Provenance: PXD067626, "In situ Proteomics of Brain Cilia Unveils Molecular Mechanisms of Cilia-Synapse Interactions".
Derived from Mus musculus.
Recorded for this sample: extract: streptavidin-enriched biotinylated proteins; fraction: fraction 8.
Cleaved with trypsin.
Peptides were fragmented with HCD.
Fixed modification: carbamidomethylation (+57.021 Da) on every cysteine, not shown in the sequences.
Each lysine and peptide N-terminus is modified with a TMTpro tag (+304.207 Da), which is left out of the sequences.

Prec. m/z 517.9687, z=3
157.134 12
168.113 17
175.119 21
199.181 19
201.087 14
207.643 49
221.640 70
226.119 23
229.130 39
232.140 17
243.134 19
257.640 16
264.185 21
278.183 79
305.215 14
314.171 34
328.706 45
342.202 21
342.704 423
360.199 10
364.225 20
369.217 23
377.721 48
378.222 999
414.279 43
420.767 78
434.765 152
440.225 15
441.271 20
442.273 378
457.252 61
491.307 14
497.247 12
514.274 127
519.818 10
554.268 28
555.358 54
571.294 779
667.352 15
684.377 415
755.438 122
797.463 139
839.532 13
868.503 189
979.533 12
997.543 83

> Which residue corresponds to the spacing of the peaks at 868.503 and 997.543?
The gap is 129.040, which matches glutamate (E), residue mass 129.043.

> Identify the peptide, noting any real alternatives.
HIEALLGGPQGR
Assignment confidence: high, 99%

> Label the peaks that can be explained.
* 175.12 = y1
* 201.09 = internal EA
* 221.64 = b1++
* 226.12 = internal PQ
* 229.13 = y4++
* 232.14 = y2
* 243.13 = internal IE
* 257.64 = y5++
* 278.18 = b2++
* 305.22 = whole tag
* 314.17 = internal IEA
* 342.70 = b3++
* 360.20 = y3
* 369.22 = b4-H2O++
* 378.22 = b4++
* 414.28 = a1
* 434.77 = b5++
* 440.23 = y4-NH3
* 442.27 = b1
* 457.25 = y4
* 491.31 = b6++
* 497.25 = y5-NH3
* 514.27 = y5
* 519.82 = b7++
* 554.27 = y6-NH3
* 555.36 = b2
* 571.29 = y6
* 667.35 = y7-NH3
* 684.38 = y7
* 755.44 = b4
* 797.46 = y8
* 868.50 = y9
* 979.53 = y10-H2O
* 997.54 = y10